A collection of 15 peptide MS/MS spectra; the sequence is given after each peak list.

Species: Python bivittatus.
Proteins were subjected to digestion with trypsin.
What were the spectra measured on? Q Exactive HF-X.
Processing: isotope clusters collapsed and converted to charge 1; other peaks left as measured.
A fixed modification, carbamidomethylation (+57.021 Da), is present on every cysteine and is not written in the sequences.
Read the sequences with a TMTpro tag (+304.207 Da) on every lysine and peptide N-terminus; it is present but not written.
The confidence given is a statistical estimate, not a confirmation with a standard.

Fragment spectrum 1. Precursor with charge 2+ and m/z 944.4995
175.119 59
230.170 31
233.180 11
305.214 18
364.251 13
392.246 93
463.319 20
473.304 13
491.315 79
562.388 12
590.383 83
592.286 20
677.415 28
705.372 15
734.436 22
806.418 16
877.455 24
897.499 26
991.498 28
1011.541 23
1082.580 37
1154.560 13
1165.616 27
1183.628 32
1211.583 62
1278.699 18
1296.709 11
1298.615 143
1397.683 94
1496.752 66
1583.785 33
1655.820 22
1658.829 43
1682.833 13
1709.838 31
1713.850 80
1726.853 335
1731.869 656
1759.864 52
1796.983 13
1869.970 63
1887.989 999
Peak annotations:
1887.989 → p+
1298.615 → y12+
1397.683 → y13+
392.246 → b1+
590.383 → b3+
491.315 → b2+
1496.752 → y14+
1211.583 → y11+
175.119 → y1+
1082.580 → b8+
1183.628 → b9+
677.415 → b4+
991.498 → y9+
1165.616 → b9-H2O+
897.499 → b6+
877.455 → y8+
1011.541 → b7+
734.436 → b5+
592.286 → y5+
463.319 → a2+
1278.699 → b10-H2O+
305.214 → whole tag
806.418 → y7+
705.372 → y6+
364.251 → a1+
473.304 → b2-H2O+
1154.560 → y10+
562.388 → a3+
1296.709 → b10+
Possible peptides:
#1 SVVSGYNATLSCAVR: very strong
Modifications: only the fixed ones
Molecular formula: C74[13C]7H135N21[15N]2O26S
Intensity explained: 60%
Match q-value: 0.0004

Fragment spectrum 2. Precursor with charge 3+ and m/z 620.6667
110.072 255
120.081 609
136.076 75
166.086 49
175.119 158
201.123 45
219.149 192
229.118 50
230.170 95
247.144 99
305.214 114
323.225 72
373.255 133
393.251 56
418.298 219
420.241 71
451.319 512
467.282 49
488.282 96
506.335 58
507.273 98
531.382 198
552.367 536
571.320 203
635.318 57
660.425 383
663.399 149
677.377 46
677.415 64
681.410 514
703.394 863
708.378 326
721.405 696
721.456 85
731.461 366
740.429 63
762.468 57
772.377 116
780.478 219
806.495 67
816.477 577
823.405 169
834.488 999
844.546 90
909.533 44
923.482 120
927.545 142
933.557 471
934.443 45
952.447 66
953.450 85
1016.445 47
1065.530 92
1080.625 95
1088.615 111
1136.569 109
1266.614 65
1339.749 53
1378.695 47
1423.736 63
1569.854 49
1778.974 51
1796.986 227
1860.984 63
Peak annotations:
660.425 → b3+
731.461 → b4+
708.378 → y6-CH4SO+
110.072 → Imm-H
418.298 → b1+
571.320 → y5-CH4SO+
531.382 → b2+
823.405 → y7-CH4SO+
175.119 → y1+
373.255 → y3+
772.377 → y6+
305.214 → whole tag
1088.615 → b7+
1136.569 → y10-CH4SO+
488.282 → y4+
1065.530 → y9-CH4SO+
844.546 → b5+
952.447 → y8-CH4SO+
1423.736 → b10-CH4SO+
635.318 → y5+
1016.445 → y8+
1378.695 → y12-CH4SO+
Possible peptides:
#1 LIEALEDHM[Oxidation]DVVR: very strong
Modifications: oxidation on M9
Molecular formula: C74[13C]7H135N19[15N]2O26S
Intensity explained: 28%
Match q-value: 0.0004

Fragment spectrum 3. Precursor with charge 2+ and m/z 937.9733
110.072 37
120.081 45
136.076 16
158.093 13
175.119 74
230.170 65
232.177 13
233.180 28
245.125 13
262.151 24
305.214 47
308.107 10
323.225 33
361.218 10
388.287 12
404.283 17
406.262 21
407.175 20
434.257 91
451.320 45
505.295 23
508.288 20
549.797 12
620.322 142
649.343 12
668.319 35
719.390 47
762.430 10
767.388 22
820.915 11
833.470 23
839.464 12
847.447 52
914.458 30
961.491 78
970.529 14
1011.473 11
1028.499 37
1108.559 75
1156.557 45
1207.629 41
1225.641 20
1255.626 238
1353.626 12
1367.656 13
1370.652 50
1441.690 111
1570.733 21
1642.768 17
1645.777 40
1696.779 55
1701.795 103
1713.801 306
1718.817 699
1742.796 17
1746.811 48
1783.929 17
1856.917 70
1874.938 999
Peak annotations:
1874.938 → p+
1255.626 → y10+
620.322 → b3+
1441.690 → y12+
434.257 → b1+
961.491 → b6+
1108.559 → b7+
175.119 → y1+
847.447 → b5+
1370.652 → y11+
719.390 → b4+
305.214 → whole tag
120.081 → Imm-F
1156.557 → y9+
1207.629 → b8+
1028.499 → y8+
668.319 → y5+
914.458 → y7+
262.151 → y2+
505.295 → b2+
767.388 → y6+
406.262 → a1+
508.288 → y4+
407.175 → internal-FVC
245.125 → y2-NH3+
1367.656 → b9+
158.093 → y1-NH3+
1353.626 → y11-NH3+
1011.473 → y8-NH3+
361.218 → y3+
Possible peptides:
#1 EADVQNFVCFVSR: very strong
Modifications: only the fixed ones
Molecular formula: C76[13C]7H128N20[15N]2O25S
Intensity explained: 58%
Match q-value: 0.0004

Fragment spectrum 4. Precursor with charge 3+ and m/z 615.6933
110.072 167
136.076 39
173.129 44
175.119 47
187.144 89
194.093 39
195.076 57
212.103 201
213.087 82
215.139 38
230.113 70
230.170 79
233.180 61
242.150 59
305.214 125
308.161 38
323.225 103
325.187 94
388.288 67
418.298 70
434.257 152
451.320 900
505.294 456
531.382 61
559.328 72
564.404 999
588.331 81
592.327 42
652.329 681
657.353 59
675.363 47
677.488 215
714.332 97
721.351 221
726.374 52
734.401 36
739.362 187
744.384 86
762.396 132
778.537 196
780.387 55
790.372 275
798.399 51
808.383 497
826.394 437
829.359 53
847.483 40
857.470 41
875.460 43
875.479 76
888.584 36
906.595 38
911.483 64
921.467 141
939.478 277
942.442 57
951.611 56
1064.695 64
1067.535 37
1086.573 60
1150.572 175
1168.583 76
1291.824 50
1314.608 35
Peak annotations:
564.404 → y2+
451.320 → y1+
652.329 → b3+
808.383 → b5-H2O+
505.294 → b2+
826.394 → b5+
939.478 → b6+
721.351 → b4-H2O+
677.488 → y3+
212.103 → internal-QT-H2O
778.537 → y4+
739.362 → b4+
1150.572 → b8-H2O+
434.257 → b1+
921.467 → b6-H2O+
762.396 → b5-CH4SO+
305.214 → whole tag
187.144 → internal-TL-CO
588.331 → b3-CH4SO+
875.479 → b6-CH4SO+
1168.583 → b8+
230.113 → internal-QT
911.483 → a6+
242.150 → internal-LQ
798.399 → a5+
675.363 → b4-CH4SO+
215.139 → internal-TL
906.595 → y5+
1067.535 → b7+
888.584 → y5-H2O+
Possible peptides:
#1 EAM[Oxidation]SSLQTLLK: very strong
Modifications: oxidation on M3
Molecular formula: C68[13C]14H143N15[15N]4O25S
Intensity explained: 74%
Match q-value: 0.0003

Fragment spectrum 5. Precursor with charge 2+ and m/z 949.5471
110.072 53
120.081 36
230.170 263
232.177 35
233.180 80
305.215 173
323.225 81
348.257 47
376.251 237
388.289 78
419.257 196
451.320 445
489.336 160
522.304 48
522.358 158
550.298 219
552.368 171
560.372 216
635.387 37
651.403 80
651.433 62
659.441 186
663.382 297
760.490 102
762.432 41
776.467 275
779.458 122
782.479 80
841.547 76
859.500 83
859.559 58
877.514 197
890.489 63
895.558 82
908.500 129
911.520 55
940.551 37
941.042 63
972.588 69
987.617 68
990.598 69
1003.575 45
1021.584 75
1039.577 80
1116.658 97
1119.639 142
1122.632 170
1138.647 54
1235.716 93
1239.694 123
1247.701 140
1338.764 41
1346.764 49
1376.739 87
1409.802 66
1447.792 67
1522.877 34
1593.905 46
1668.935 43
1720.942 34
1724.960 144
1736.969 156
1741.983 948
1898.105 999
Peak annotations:
451.320 → y1+
663.382 → b3+
776.467 → b4+
550.298 → b2+
877.514 → b5+
419.257 → b1+
305.215 → whole tag
1122.632 → y7+
522.358 → y2+
1119.639 → b7+
1247.701 → b8+
908.500 → y5+
779.458 → y4+
1235.716 → y8+
1376.739 → b9+
859.500 → b5-H2O+
651.403 → y3+
1021.584 → y6+
972.588 → b6-H2O+
990.598 → b6+
1447.792 → b10+
890.489 → y5-H2O+
941.042 → p-NH3++
522.304 → a2+
1003.575 → y6-H2O+
762.432 → y4-NH3+
940.551 → p-H2O++
635.387 → a3+
Possible peptides:
#1 NMLLTLEQEAK: very strong
Modifications: only the fixed ones
Molecular formula: C71[13C]14H146N16[15N]4O25S
Intensity explained: 41%
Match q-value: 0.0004

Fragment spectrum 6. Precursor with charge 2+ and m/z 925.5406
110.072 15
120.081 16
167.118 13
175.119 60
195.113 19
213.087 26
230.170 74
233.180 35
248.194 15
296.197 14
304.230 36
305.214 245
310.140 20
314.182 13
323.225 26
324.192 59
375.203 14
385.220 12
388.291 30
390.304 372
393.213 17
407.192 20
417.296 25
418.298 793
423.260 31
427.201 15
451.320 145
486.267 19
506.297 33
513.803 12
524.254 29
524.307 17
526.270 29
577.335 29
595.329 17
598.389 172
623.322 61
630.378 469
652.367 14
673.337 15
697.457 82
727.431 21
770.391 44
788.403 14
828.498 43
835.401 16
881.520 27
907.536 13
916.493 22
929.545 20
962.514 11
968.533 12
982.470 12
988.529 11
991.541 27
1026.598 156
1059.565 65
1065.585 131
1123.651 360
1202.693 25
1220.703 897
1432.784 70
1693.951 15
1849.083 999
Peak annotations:
1220.703 → y8+
418.298 → b1+
630.378 → b3+
390.304 → a1+
1123.651 → y7+
305.214 → whole tag
598.389 → y2+
1026.598 → y6+
451.320 → y1+
697.457 → y3+
1432.784 → y10+
623.322 → internal-PPPTMV
828.498 → y4+
526.270 → internal-PPTMV
524.254 → internal-PPPTM
213.087 → internal-PD
1202.693 → y8-H2O+
727.431 → b4+
929.545 → y5+
310.140 → internal-PDP
407.192 → internal-PDPP
195.113 → internal-PP
393.213 → internal-PPPT
120.081 → Imm-F
673.337 → internal-PPTMVF
427.201 → internal-PPTM
167.118 → internal-PP-CO
513.803 → y6++
Possible peptides:
#1 IPDPPPTMVFK: very strong
Modifications: only the fixed ones
Molecular formula: C75[13C]14H142N14[15N]4O21S
Intensity explained: 67%
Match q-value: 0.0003

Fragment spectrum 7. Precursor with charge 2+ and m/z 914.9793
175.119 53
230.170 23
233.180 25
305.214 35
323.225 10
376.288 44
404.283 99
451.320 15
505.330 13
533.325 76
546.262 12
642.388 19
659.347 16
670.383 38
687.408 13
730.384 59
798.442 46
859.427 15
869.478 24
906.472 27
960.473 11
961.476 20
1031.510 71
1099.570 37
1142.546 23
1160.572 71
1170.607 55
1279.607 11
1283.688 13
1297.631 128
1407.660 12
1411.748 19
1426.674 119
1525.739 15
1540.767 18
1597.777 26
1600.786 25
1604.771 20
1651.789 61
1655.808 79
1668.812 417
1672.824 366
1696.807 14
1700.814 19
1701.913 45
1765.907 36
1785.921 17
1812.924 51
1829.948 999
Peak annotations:
404.283 → b1+
533.325 → b2+
1031.510 → y9+
730.384 → y6+
1170.607 → b8+
175.119 → y1+
798.442 → b4+
376.288 → a1+
670.383 → b3+
1099.570 → b7+
305.214 → whole tag
906.472 → p-NH3++
869.478 → b5+
1142.546 → y10-NH3+
1411.748 → b10+
642.388 → a3+
659.347 → y5+
859.427 → y7+
505.330 → a2+
1283.688 → b9+
546.262 → y4+
1407.660 → y12-H2O+
1279.607 → y11-NH3+
960.473 → y8+
Possible peptides:
#1 VEHQATEALQNER: very strong
Modifications: only the fixed ones
Molecular formula: C70[13C]7H126N22[15N]2O27
Intensity explained: 24%
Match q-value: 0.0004

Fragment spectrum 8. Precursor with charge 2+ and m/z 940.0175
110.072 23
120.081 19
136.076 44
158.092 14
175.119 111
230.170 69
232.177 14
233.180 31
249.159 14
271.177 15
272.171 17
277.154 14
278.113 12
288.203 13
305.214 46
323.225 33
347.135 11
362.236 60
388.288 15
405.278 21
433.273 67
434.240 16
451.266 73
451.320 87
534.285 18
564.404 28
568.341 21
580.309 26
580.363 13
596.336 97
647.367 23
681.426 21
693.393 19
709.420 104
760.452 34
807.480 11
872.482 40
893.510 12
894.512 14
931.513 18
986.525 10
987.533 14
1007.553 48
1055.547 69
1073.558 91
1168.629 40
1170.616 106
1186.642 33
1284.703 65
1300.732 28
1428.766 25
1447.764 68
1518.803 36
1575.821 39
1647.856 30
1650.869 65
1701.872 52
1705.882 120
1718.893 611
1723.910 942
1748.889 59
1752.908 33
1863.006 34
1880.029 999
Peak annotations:
175.119 → y1+
1170.616 → y9+
709.420 → b4+
596.336 → b3+
1073.558 → b7+
451.266 → y3+
1055.547 → b7-H2O+
433.273 → b2+
362.236 → b1+
1007.553 → y8+
305.214 → whole tag
136.076 → Imm-Y
872.482 → b5+
1168.629 → b8-H2O+
1186.642 → b8+
580.309 → y4+
1428.766 → b10+
568.341 → a3+
681.426 → a4+
405.278 → a2+
693.393 → y5+
931.513 → p-NH3++
434.240 → y3-NH3+
271.177 → y2-NH3+
158.092 → y1-NH3+
288.203 → y2+
893.510 → y7+
986.525 → b6+
Possible peptides:
#1 GAYIYNSLIEYIR: very strong
Modifications: only the fixed ones
Molecular formula: C82[13C]7H136N18[15N]2O24
Intensity explained: 25%
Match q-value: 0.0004

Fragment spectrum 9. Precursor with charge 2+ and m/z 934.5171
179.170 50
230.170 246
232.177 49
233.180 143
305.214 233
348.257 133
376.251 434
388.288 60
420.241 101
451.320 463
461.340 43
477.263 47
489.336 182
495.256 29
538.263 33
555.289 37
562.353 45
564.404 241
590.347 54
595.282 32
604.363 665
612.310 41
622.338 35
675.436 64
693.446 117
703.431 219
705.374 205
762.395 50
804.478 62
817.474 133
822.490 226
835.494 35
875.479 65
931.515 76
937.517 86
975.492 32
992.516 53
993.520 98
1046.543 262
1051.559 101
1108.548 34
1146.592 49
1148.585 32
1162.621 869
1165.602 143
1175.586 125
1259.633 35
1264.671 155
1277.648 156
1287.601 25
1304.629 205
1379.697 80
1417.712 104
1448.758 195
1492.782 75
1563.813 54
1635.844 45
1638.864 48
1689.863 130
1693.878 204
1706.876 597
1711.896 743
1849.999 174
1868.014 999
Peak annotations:
1868.014 → p+
604.363 → b3+
451.320 → y1+
376.251 → b1+
1046.543 → b7+
564.404 → y2+
305.214 → whole tag
822.490 → y4+
703.431 → b4+
1304.629 → b9+
489.336 → b2+
1264.671 → y8+
1165.602 → y7+
817.474 → b5+
348.257 → a1+
1175.586 → b8+
693.446 → y3+
1417.712 → b10+
1051.559 → y6+
937.517 → y5+
1379.697 → y9+
931.515 → b6+
1492.782 → y10+
675.436 → y3-H2O+
804.478 → y4-H2O+
461.340 → a2+
1148.585 → y7-NH3+
1287.601 → b9-NH3+
Possible peptides:
#1 ALDVNNDEELK: very strong
Modifications: only the fixed ones
Molecular formula: C68[13C]14H136N16[15N]4O28
Intensity explained: 54%
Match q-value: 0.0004

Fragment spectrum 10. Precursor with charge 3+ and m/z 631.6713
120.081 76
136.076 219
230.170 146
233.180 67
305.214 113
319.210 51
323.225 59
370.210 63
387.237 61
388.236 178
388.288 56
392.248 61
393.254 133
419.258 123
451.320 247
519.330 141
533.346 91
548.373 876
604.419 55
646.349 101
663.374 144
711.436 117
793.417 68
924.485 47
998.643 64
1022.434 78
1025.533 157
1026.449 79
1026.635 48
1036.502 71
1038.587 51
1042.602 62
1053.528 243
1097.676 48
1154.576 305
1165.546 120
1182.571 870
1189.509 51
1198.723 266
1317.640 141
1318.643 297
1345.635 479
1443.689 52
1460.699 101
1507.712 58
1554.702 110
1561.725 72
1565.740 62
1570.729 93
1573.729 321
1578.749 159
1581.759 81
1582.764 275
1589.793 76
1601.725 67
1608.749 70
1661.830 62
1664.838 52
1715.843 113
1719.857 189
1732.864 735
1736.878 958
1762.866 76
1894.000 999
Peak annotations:
548.373 → y2+
1182.571 → b7+
1345.635 → b8+
1154.576 → a7+
451.320 → y1+
1053.528 → b6+
136.076 → Imm-Y
1025.533 → a6+
663.374 → b3+
1317.640 → a8+
1165.546 → b7-NH3+
711.436 → y3+
305.214 → whole tag
646.349 → b3-NH3+
120.081 → Imm-F
1036.502 → b6-NH3+
793.417 → b4-NH3+
392.248 → b1+
924.485 → b5+
Possible peptides:
#1 SRDFNEEYPK: very strong
Modifications: only the fixed ones
Molecular formula: C72[13C]14H131N17[15N]4O26
Intensity explained: 39%
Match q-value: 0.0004

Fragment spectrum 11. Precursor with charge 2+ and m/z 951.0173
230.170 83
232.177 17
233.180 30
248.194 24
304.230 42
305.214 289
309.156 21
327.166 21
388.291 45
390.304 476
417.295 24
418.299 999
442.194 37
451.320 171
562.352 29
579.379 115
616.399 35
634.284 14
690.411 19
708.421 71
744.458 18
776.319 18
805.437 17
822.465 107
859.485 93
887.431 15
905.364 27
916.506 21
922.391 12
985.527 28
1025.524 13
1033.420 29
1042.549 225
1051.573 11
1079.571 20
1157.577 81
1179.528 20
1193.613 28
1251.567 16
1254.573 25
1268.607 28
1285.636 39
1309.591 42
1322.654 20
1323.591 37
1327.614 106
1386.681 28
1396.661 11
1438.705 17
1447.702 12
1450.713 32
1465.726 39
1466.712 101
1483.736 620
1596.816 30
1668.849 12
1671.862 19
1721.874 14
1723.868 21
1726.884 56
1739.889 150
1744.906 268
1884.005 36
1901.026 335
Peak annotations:
418.299 → b1+
1483.736 → y10+
390.304 → a1+
1901.026 → p+
305.214 → whole tag
1042.549 → y6+
451.320 → y1+
579.379 → y2+
822.465 → y4+
1466.712 → y10-NH3+
859.485 → b5+
1157.577 → y7+
708.421 → y3+
1465.726 → y10-H2O+
1285.636 → y8+
442.194 → internal-PTQD
616.399 → b3+
1450.713 → b10+
562.352 → y2-NH3+
1268.607 → y8-NH3+
985.527 → y5+
1386.681 → y9+
1193.613 → b8+
327.166 → internal-PTQ
309.156 → internal-PTQ-H2O
916.506 → b6+
1079.571 → b7+
1322.654 → b9+
690.411 → y3-H2O+
744.458 → b4+
805.437 → y4-NH3+
1025.524 → y6-NH3+
1051.573 → a7+
Possible peptides:
#1 IPTQDGYNEQK: very strong
Modifications: only the fixed ones
Molecular formula: C71[13C]14H135N17[15N]4O27
Intensity explained: 77%
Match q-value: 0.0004

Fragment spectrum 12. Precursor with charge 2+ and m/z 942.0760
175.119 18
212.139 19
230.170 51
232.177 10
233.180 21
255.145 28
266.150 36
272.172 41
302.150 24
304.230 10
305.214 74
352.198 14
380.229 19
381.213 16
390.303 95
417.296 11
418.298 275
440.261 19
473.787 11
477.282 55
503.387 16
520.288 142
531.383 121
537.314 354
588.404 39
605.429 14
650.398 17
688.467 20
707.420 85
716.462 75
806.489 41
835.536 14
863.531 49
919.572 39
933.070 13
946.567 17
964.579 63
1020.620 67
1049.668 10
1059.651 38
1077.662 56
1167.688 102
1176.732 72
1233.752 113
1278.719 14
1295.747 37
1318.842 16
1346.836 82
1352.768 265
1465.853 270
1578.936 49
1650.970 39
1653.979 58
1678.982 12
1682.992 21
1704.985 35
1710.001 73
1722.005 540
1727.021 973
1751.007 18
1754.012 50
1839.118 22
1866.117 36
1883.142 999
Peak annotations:
1883.142 → p+
537.314 → y5+
418.298 → b1+
1465.853 → y14+
1352.768 → y13+
520.288 → y5-NH3+
531.383 → b2+
1233.752 → b9+
1167.688 → y11+
390.303 → a1+
707.420 → y7+
1346.836 → b10+
716.462 → b4+
305.214 → whole tag
1176.732 → b8+
1020.620 → y10+
964.579 → b6+
1077.662 → b7+
863.531 → b5+
806.489 → y8+
272.172 → y2+
588.404 → b3+
919.572 → y9+
1059.651 → b7-H2O+
1295.747 → y12+
266.150 → internal-PPA
255.145 → y2-NH3+
688.467 → a4+
440.261 → y4+
175.119 → y1+
650.398 → y6+
946.567 → b6-H2O+
1318.842 → a10+
503.387 → a2+
835.536 → a5+
1278.719 → y12-NH3+
933.070 → p-H2O++
1049.668 → a7+
Possible peptides:
#1 LLGQFTLVGIPPAPR: very strong
Modifications: only the fixed ones
Molecular formula: C83[13C]7H148N20[15N]2O21
Intensity explained: 64%
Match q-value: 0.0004

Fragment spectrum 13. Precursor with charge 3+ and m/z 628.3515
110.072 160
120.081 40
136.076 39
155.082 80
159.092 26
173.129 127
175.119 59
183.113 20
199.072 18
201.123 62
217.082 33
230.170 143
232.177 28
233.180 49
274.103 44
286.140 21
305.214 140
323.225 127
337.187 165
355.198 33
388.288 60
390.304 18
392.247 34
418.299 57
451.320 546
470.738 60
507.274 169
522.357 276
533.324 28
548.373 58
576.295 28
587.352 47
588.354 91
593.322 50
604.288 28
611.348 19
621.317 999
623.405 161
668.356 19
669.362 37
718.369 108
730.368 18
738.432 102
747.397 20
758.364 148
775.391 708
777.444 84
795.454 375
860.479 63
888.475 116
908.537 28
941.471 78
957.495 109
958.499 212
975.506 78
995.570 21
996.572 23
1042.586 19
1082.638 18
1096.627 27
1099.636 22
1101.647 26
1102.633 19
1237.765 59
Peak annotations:
621.317 → b3+
775.391 → b5+
451.320 → y1+
795.454 → y5+
522.357 → y2+
507.274 → b2+
623.405 → y3+
758.364 → b5-NH3+
305.214 → whole tag
173.129 → internal-LS-CO
888.475 → b6+
957.495 → b7-H2O+
718.369 → b4+
738.432 → y4+
777.444 → y5-H2O+
155.082 → internal-PG
975.506 → b7+
860.479 → a6+
201.123 → internal-LS
593.322 → a3+
274.103 → internal-GDT
392.247 → b1+
355.198 → internal-PGLS
217.082 → internal-DT
604.288 → b3-NH3+
908.537 → y6+
996.572 → y7+ M+1
286.140 → internal-IGD
995.570 → y7+
747.397 → a5+
183.113 → internal-LS-H2O
199.072 → internal-DT-H2O
Possible peptides:
#1 SDNPGLSIGDTAK: very strong
Modifications: only the fixed ones
Molecular formula: C68[13C]14H137N17[15N]4O28
Intensity explained: 72%
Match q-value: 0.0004

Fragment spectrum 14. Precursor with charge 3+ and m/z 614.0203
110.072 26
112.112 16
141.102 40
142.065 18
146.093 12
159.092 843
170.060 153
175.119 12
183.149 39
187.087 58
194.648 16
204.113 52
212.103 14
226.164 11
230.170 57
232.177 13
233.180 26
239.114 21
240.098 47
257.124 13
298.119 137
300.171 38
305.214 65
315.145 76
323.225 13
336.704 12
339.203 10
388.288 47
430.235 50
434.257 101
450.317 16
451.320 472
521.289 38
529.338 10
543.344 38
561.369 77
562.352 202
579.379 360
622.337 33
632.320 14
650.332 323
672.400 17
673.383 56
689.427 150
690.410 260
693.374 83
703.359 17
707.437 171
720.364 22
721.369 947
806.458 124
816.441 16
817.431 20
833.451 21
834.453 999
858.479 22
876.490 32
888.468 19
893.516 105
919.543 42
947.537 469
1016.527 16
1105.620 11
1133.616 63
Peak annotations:
834.453 → b5+
721.369 → b4+
159.092 → Imm-W
451.320 → y1+
947.537 → b6+
579.379 → y2+
650.332 → b3+
690.410 → y3-NH3+
562.352 → y2-NH3+
707.437 → y3+
689.427 → y3-H2O+
806.458 → a5+
893.516 → y4+
434.257 → b1+
693.374 → a4+
561.369 → y2-H2O+
315.145 → internal-WQ
305.214 → whole tag
1133.616 → b7+
919.543 → a6+
521.289 → b2+
300.171 → internal-LW
622.337 → a3+
876.490 → y4-NH3+
703.359 → b4-H2O+
816.441 → b5-H2O+
632.320 → b3-H2O+
257.124 → internal-QQ
1105.620 → a7+
226.164 → y1++
Possible peptides:
#1 ESEALLWQQK: very strong
Modifications: only the fixed ones
Molecular formula: C71[13C]14H136N16[15N]4O24
Intensity explained: 84%
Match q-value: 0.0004

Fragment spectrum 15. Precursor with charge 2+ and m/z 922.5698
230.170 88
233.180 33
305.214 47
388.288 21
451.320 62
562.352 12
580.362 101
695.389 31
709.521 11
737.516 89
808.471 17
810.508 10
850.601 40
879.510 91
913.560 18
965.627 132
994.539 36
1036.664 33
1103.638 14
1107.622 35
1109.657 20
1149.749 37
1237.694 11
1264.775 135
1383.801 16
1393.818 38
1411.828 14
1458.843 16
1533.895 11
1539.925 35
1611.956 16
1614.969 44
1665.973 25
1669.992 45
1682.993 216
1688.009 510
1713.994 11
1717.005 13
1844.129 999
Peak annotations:
1844.129 → p+
1264.775 → b6+
965.627 → b3+
580.362 → y2+
879.510 → y5+
737.516 → b1+
451.320 → y1+
305.214 → whole tag
850.601 → b2+
1393.818 → b7+
1149.749 → b5+
994.539 → y6+
1107.622 → y7+
1036.664 → b4+
695.389 → y3+
913.560 → p-H2O++
808.471 → y4+
562.352 → y2-H2O+
709.521 → a1+
Possible peptides:
#1 KIDALDEK: very strong
Modifications: only the fixed ones
Molecular formula: C64[13C]21H145N13[15N]6O24
Intensity explained: 63%
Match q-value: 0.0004